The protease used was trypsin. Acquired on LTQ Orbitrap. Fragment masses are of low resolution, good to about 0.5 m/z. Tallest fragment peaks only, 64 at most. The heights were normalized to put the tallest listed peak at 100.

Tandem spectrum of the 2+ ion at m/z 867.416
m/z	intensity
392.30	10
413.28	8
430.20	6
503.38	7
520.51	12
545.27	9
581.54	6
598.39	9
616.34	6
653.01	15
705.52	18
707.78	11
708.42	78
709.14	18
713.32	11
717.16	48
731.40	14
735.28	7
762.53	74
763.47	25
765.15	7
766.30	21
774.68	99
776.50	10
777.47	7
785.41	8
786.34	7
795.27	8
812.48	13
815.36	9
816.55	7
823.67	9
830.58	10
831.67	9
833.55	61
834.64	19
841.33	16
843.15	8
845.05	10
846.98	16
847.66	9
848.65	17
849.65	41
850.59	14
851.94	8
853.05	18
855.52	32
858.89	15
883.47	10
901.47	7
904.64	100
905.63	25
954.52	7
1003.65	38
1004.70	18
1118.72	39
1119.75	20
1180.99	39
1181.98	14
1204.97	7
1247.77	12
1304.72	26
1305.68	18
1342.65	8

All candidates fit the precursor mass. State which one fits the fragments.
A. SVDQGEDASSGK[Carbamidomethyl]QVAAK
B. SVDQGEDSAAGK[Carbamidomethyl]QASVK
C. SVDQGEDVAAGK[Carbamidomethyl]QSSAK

Best fit: C
Matching b and y ions: 12 for A, 12 for B and 20 for C.

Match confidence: 0.90
Peak assignments: 392.30: y4, 413.28: b4-NH3, 430.20: b4, 503.38: y5-NH3, 520.51: y5, 598.39: b6-H2O, 616.34: b6, 653.01: y13++, 705.52: y6, 713.32: b7-H2O, 717.16: y14++, 731.40: b7, 762.53: y7, 763.47: y7 M+1, 774.68: y15++, 812.48: b8-H2O, 830.58: b8, 833.55: y8, 834.64: y8 M+1, 883.47: b9-H2O, 901.47: b9, 904.64: y9, 905.63: y9 M+1, 954.52: b10-H2O, 1003.65: y10, 1004.70: y10 M+1, 1118.72: y11, 1119.75: y11 M+1, 1247.77: y12, 1304.72: y13, 1305.68: y13 M+1, 1342.65: b13